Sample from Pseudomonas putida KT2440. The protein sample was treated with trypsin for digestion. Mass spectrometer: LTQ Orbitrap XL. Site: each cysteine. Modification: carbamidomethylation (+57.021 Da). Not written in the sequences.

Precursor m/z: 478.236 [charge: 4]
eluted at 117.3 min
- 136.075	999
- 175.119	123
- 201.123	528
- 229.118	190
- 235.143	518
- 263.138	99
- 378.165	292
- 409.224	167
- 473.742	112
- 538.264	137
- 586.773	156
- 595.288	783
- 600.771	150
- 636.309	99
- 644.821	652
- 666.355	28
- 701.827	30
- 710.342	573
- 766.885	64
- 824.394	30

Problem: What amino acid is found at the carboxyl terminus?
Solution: Arginine, symbol R.

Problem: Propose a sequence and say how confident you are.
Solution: {"YVDLMVNEETRHTFR": "firm, 99%"}

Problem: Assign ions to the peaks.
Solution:
* 175.12 = y1 +R
* 409.22 = y6(2+)
* 473.74 = y7(2+) +E
* 538.26 = y8(2+) +E
* 595.29 = y9(2+) +N
* 644.82 = y10(2+) +V
* 710.34 = y11(2+) +M
* 766.89 = y12(2+) +L
* 824.39 = y13(2+) +D
* 263.14 = b2 +YV
* 378.17 = b3 +D
* 586.77 = y9-NH3(2+)
* 636.31 = y10-NH3(2+)
* 701.83 = y11-NH3(2+)
* 235.14 = a2
* 201.12 = int. DL-CO
* 229.12 = int. DL
* 136.08 = immonium Y

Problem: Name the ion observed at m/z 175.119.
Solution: m/z 175.119 represents y1, namely the last residue (R), charge 1+.

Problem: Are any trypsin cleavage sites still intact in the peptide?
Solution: 1, C-terminal to R11.